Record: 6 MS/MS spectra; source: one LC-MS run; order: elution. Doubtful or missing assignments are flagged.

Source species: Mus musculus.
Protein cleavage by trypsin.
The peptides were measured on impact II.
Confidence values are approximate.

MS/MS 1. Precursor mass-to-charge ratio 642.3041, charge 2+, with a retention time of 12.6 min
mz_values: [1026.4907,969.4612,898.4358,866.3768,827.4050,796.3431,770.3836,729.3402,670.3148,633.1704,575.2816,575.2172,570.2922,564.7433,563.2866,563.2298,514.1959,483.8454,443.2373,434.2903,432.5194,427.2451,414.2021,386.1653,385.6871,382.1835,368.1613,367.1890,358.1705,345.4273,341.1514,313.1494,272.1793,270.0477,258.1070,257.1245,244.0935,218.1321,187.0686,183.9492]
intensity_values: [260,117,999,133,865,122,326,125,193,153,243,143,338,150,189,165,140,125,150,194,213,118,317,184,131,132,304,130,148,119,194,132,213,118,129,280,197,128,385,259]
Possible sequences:
- GEAGAAGP(ox)SGP(ox)AGPR | 35%
- GEAGAAGP(ox)SGPAGP(ox)R | 35%
Peak identities (top candidate):
m/z 187.0686: b2+
m/z 257.1245: internal GAAG
m/z 258.1070: b3+
m/z 313.1494: internal AAGP(ox)
m/z 358.1705: a5+
m/z 368.1613: b5-H2O+
m/z 385.6871: y8++
m/z 386.1653: b5+
m/z 414.2021: y9++
m/z 570.2922: y6+
m/z 770.3836: y8+
m/z 827.4050: y9+
m/z 866.3768: b11-H2O+
m/z 898.4358: y10+
m/z 969.4612: y11+
m/z 1026.4907: y12+

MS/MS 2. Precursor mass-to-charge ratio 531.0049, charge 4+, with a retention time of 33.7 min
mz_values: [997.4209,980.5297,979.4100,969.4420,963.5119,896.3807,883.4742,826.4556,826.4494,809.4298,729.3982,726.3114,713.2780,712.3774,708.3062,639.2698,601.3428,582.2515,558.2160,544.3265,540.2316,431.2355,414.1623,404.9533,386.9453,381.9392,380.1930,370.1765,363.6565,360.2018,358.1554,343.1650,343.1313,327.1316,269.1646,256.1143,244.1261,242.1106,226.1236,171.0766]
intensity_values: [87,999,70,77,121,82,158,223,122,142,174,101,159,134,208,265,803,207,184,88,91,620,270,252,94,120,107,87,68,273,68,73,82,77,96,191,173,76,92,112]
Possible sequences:
- GSP(ox)GADGPAGSP(ox)GTPGPQGIAGQR | 30%
Peak identities:
m/z 171.0766: internal P(ox)G
m/z 360.2018: y3+
m/z 380.1930: internal PGPQ
m/z 414.1623: internal P(ox)GADG
m/z 431.2355: y4+
m/z 544.3265: y5+
m/z 558.2160: b7+
m/z 601.3428: y6+
m/z 708.3062: b9-H2O+
m/z 712.3774: y7-NH3+
m/z 726.3114: b9+
m/z 729.3982: y7+
m/z 809.4298: y8-NH3+
m/z 826.4556: y8+
m/z 883.4742: y9+
m/z 963.5119: y10-NH3+
m/z 980.5297: y10+

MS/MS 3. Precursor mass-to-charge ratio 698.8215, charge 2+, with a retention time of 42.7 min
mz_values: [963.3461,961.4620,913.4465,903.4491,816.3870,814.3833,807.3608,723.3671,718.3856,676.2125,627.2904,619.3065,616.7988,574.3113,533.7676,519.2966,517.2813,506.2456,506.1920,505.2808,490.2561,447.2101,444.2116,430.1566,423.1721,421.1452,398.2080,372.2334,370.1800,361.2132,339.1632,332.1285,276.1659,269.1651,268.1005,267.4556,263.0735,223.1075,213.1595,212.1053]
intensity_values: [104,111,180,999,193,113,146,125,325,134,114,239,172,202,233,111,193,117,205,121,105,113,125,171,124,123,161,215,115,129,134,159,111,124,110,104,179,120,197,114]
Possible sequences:
- DNTYGQVSEDLR | 70%
Peak identities:
m/z 444.2116: internal QVSE
m/z 533.7676: y9++
m/z 619.3065: y5+
m/z 718.3856: y6+
m/z 903.4491: y8+

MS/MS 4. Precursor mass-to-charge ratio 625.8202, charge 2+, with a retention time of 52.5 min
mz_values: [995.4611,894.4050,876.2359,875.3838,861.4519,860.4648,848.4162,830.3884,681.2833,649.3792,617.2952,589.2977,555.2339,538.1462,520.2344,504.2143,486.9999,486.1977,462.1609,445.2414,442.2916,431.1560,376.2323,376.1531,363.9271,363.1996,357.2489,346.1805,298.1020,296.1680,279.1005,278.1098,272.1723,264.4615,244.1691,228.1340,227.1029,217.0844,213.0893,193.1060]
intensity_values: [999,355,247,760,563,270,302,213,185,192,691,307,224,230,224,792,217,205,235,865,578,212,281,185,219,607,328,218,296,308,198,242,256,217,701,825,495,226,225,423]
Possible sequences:
- LGGYPDYGAIPK | 30%
Peak identities:
m/z 228.1340: b3+
m/z 244.1691: y2+
m/z 357.2489: y3+
m/z 860.4648: y8+
m/z 894.4050: b9+

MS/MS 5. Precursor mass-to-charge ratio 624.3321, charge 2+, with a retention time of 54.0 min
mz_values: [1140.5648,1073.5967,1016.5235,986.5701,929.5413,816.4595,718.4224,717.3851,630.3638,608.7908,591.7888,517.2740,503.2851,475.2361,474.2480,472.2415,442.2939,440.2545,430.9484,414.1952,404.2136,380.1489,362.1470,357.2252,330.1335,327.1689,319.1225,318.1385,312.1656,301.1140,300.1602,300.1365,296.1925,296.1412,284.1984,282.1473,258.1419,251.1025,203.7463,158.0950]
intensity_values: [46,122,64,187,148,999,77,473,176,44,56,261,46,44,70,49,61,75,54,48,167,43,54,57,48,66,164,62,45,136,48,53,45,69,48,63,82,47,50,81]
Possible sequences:
- SSSGIVSLGIGDR | 99%
Precursor mass error: -1.7 ppm
Backbone bonds with an ion: 7 of 12
Stretches of unproven order: G9-R13
Peak identities:
m/z 158.0950: y1-NH3+
m/z 284.1984: internal LGI
m/z 301.1140: b4-H2O+
m/z 319.1225: b4+
m/z 414.1952: b5-H2O+
m/z 517.2740: y5+
m/z 630.3638: y6+
m/z 717.3851: y7+
m/z 816.4595: y8+
m/z 929.5413: y9+
m/z 986.5701: y10+
m/z 1073.5967: y11+

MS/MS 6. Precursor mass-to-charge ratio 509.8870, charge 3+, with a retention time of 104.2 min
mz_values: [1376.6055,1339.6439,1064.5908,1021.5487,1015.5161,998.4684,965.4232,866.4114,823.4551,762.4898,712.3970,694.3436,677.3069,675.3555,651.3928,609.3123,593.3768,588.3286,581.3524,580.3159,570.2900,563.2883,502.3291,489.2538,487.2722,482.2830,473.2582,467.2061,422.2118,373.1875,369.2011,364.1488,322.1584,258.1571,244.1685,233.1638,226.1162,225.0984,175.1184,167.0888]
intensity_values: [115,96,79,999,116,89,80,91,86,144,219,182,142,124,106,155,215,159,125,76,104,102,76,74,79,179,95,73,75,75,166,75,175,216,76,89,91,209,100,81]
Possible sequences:
- SHNQMQEHVDM(ox)R | 45%
Peak identities:
m/z 175.1184: y1+
m/z 225.0984: b2+
m/z 258.1571: y2-CH4SO+
m/z 322.1584: y2+
m/z 467.2061: b4+
m/z 609.3123: y5-CH4SO+
m/z 866.4114: y7-CH4SO+
m/z 1376.6055: y11-CH4SO+